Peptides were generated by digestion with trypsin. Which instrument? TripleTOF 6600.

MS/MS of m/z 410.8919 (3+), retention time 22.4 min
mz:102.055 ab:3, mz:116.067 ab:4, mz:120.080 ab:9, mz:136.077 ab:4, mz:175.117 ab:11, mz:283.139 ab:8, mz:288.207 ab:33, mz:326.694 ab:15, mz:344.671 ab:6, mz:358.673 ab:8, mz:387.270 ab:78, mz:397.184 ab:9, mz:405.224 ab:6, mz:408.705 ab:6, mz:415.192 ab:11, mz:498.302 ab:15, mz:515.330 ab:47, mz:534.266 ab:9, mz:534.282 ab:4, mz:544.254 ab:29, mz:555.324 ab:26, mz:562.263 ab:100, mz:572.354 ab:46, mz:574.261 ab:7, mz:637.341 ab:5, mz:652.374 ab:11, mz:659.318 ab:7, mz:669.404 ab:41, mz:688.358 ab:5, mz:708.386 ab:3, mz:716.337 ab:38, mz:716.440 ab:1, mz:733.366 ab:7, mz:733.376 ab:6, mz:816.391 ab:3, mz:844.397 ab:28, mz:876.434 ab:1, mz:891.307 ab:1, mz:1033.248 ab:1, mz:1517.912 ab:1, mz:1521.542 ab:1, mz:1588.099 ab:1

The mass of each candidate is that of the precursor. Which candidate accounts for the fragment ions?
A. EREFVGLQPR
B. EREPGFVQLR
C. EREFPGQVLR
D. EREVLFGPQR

C, sequence EREFPGQVLR.

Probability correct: 99%
Marked peaks: a1 102.055; imm. F 120.080; y1 175.117; PGQ internal 283.139; y2 288.207; y6-NH3++ 326.694; b6++ 358.673; y3 387.270; b3-H2O 397.184; b3 415.192; y4-NH3 498.302; y4 515.330; a4 534.266; b4-H2O 544.254; y5-NH3 555.324; b4 562.263; y5 572.354; y6-NH3 652.374; b5 659.318; y6 669.404; b6 716.337; b7 844.397